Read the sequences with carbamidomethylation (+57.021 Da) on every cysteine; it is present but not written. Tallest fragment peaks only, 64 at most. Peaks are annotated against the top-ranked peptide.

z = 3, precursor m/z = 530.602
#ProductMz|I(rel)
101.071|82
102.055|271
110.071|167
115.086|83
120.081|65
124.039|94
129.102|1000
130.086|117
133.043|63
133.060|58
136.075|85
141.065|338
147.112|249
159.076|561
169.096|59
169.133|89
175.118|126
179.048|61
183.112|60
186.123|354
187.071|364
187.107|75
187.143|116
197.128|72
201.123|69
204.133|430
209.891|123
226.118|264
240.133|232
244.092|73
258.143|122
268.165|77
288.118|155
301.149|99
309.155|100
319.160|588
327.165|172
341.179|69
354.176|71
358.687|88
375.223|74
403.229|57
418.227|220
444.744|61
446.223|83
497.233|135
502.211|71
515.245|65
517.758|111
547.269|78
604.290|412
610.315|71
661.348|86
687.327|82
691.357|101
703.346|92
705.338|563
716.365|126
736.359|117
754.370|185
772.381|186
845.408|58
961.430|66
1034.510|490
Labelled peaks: immonium Q = 101.071, a1 = 102.055, y1-18 = 129.102, y1-17 = 130.086, y1 = 147.112, b3-18(2+) = 169.096, y2-18 = 186.123, y2-17 = 187.107, y2 = 204.133, b2-18 = 240.133, b2 = 258.143, TGE internal = 288.118, y3-18 = 301.149, y3 = 319.160, b6-18(2+) = 327.165, y4 = 418.227, PQTST internal = 515.245, y5 = 547.269, y6 = 604.290, y7-18 = 687.327, y7 = 705.338, b7-18 = 754.370, b7 = 772.381
Likeliest peptide: EKPQTSTITGEVN(deam)GK, probability 0.99
Modifications: deamidation on N13
Source protein: Ribosome-binding protein 1-like (LOC116301044, A0A6P8IH09)
Position in protein: 210-224
Measured neutral mass: 1588.784 Da

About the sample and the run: This sample is of Actinia fragacea origin. Digestion was done with trypsin. The instrument in this experiment was Q Exactive HF; ions were fragmented by HCD.